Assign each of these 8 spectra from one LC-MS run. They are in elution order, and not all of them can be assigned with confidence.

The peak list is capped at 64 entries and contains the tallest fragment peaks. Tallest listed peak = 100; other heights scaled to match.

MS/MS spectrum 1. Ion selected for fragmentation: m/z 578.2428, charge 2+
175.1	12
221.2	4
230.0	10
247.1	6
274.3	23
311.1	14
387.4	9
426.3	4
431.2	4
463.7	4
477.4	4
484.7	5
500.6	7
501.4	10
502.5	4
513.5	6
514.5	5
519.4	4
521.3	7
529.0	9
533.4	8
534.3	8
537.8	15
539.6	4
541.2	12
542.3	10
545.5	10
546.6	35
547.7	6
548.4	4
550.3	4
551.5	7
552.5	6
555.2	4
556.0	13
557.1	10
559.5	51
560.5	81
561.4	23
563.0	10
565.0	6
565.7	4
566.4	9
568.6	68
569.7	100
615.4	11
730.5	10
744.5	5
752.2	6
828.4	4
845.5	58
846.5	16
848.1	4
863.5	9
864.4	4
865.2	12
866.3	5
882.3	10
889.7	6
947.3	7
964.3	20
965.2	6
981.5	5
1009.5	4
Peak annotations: 175.1 -> y1; 274.3 -> y2; 311.1 -> b2; 387.4 -> y3; 426.3 -> b3; 501.4 -> y4; 502.5 -> y4 iso1; 541.2 -> b4; 569.7 -> parent-18^2+; 615.4 -> y5; 730.5 -> y6; 752.2 -> b6-17; 828.4 -> y7-17; 845.5 -> y7; 846.5 -> y7 iso1; 882.3 -> b7; 981.5 -> b8
Call: M(+15.99)M(+31.99)DDNNLVR (probable)
Formula: C43H74N14O19S2
Explained intensity: 36%

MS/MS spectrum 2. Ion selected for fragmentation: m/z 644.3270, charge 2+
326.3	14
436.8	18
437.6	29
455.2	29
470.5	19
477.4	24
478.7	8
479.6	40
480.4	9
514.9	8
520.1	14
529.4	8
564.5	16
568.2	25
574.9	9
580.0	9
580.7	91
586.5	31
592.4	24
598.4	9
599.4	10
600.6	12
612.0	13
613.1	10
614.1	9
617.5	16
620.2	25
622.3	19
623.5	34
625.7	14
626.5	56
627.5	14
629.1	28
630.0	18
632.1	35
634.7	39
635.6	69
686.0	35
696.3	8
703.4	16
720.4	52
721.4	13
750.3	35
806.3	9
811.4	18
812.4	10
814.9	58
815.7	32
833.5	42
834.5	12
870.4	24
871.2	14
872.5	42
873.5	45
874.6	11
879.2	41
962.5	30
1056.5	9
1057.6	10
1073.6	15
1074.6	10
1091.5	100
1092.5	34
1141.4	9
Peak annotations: 326.3 -> b3; 455.2 -> b4; 477.4 -> y5; 568.2 -> b5; 592.4 -> y6; 635.6 -> parent-18^2+; 696.3 -> b6; 720.4 -> y7; 721.4 -> y7 iso1; 811.4 -> b7; 812.4 -> b7 iso1; 833.5 -> y8; 834.5 -> y8 iso1; 962.5 -> y9; 1091.5 -> y10; 1092.5 -> y10 iso1; 1141.4 -> b11
Call: PVEEIQDTSAAK (secure)
Formula: C54H90N14O22
Explained intensity: 32%

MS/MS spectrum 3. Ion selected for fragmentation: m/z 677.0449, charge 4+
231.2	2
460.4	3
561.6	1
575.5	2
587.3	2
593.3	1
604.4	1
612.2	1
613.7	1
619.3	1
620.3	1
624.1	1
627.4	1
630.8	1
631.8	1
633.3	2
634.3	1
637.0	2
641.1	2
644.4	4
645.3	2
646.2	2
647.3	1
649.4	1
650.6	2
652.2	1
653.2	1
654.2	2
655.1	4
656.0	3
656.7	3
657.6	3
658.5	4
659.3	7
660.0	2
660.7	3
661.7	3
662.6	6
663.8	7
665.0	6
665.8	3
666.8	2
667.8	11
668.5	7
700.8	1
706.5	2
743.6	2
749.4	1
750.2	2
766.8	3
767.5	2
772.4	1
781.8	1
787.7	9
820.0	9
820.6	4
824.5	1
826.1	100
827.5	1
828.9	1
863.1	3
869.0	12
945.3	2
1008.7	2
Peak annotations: -
Call: no reliable match

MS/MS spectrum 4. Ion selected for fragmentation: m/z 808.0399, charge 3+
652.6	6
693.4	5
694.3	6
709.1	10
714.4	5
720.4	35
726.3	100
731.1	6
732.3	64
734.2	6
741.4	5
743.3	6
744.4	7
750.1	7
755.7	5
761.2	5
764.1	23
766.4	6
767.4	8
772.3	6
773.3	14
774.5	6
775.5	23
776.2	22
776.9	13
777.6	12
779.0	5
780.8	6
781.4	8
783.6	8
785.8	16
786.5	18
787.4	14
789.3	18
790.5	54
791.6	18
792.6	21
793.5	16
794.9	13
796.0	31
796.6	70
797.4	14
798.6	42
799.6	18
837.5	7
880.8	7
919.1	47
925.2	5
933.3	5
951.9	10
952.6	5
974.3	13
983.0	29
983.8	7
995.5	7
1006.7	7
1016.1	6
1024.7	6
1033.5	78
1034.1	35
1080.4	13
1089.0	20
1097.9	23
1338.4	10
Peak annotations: 652.6 -> y11^2+; 709.1 -> y12^2+; 732.3 -> y18^3+ or b6-17; 773.3 -> y13^2+; 837.5 -> y14^2+; 919.1 -> y15^2+; 983.0 -> y16^2+; 1033.5 -> y17^2+; 1097.9 -> y18^2+
Call: DLQTQM(+31.99)QELQEDLDAEKEAR (probable)
Formula: C97H160N28O42S
Explained intensity: 24%

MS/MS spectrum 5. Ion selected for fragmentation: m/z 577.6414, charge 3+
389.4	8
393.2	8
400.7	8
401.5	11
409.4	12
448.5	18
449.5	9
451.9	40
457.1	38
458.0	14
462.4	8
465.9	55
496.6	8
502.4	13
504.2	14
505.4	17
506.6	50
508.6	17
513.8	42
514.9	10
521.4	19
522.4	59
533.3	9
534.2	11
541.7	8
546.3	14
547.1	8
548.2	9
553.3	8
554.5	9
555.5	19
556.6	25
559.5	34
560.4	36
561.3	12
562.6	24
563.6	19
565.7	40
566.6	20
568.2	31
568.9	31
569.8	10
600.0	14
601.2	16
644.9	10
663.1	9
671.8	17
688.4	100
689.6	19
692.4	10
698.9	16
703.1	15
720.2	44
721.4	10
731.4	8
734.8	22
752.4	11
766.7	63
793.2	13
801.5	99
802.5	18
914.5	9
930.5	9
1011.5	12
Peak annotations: 389.4 -> y3; 401.5 -> y7^2+; 409.4 -> b7^2+; 465.9 -> b8^2+; 502.4 -> y4; 506.6 -> y9^2+; 522.4 -> b9^2+; 644.9 -> y11^2+; 671.8 -> b12^2+; 688.4 -> y6; 689.6 -> y6 iso1; 720.2 -> b6; 721.4 -> b6 iso1; 766.7 -> y13^2+; 793.2 -> b14^2+; 801.5 -> y7; 802.5 -> y7 iso1; 914.5 -> y8; 930.5 -> b8; 1011.5 -> y9
Call: AQKDNM(+31.99)PLLDAIIEK (probable)
Formula: C74H127N19O26S
Explained intensity: 45%

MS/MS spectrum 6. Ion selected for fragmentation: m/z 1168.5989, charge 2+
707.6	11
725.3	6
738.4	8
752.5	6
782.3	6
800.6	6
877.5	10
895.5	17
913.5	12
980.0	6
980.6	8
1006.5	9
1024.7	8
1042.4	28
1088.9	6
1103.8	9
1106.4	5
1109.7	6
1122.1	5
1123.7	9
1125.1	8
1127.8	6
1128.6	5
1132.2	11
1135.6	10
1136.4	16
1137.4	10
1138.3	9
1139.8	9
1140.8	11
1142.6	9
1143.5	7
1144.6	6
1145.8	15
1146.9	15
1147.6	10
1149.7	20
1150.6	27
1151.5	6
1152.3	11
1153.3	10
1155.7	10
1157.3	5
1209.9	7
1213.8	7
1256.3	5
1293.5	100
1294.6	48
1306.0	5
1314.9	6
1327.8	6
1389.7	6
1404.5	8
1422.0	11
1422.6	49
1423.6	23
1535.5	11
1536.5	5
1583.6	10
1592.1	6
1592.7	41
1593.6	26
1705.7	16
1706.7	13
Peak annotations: 725.3 -> b7-18; 738.4 -> y6; 782.3 -> b8-18; 800.6 -> b8; 895.5 -> b9-18; 913.5 -> b9; 980.6 -> y8; 1042.4 -> b10; 1293.5 -> y11; 1294.6 -> y11 iso1; 1422.6 -> y12; 1423.6 -> y12 iso1; 1592.7 -> y14; 1593.6 -> y14 iso1; 1705.7 -> y15; 1706.7 -> y15 iso1
Call: STSLQILGLEPSEEISM(+15.99)ETVR selected as M+1 (probable)
Formula: C98H167N25O38S
Explained intensity: 49%

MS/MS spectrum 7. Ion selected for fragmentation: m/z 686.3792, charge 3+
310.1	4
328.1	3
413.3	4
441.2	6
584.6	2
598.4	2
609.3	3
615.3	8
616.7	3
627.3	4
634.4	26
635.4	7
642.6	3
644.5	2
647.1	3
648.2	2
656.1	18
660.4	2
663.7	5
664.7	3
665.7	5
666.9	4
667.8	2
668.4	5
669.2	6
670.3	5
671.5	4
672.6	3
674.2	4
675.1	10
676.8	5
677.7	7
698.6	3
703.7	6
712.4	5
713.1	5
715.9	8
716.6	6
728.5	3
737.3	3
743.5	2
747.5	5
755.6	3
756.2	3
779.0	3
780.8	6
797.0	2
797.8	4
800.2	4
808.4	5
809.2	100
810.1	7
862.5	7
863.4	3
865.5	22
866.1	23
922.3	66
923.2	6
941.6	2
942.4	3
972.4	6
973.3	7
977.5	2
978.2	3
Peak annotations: 627.3 -> b6; 634.4 -> y6; 635.4 -> y6 iso1; 656.1 -> b12^2+; 715.9 -> y13^2+; 747.5 -> y7; 809.2 -> y15^2+; 862.5 -> y8; 863.4 -> y8 iso1; 865.5 -> y16^2+; 922.3 -> y17^2+
Call: ITLLGEPTEKLN(+0.98)IPGFGEK (secure)
Formula: C94H153N21O30
Explained intensity: 52%

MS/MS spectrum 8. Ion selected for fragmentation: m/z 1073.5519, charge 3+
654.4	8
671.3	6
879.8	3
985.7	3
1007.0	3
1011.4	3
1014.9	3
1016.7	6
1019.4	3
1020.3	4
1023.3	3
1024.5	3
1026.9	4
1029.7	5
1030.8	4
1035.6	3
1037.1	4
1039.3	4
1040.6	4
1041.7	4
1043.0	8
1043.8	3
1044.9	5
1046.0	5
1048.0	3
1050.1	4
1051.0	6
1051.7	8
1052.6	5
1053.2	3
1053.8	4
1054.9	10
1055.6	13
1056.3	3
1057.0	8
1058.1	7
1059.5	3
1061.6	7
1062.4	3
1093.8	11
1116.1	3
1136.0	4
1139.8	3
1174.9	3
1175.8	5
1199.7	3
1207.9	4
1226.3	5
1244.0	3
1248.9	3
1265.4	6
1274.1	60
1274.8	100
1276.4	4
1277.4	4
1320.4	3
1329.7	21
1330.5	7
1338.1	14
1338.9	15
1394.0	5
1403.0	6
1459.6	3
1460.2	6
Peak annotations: 671.3 -> b6; 985.7 -> y17^2+; 1043.0 -> y18^2+; 1093.8 -> y19^2+; 1274.1 -> y22^2+; 1329.7 -> y23-17^2+ or y23-18^2+; 1338.1 -> y23^2+
Call: VAENEQPTYTDLVQQLTENLVTDLEKAR selected as M+1 (probable)
Formula: C138H225N37O51
Explained intensity: 25%

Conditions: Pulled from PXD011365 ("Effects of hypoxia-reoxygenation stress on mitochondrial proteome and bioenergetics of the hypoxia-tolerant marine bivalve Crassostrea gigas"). Sample: Magallana gigas. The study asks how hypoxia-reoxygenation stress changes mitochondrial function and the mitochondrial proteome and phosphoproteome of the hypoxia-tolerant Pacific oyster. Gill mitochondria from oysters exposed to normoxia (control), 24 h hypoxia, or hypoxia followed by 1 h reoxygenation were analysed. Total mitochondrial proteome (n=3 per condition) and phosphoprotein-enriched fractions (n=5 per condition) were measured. Recorded for this sample: material: gill mitochondria. enzyme=trypsin. Fragmented by CID. MS2 resolution: low (0.5 m/z tolerance).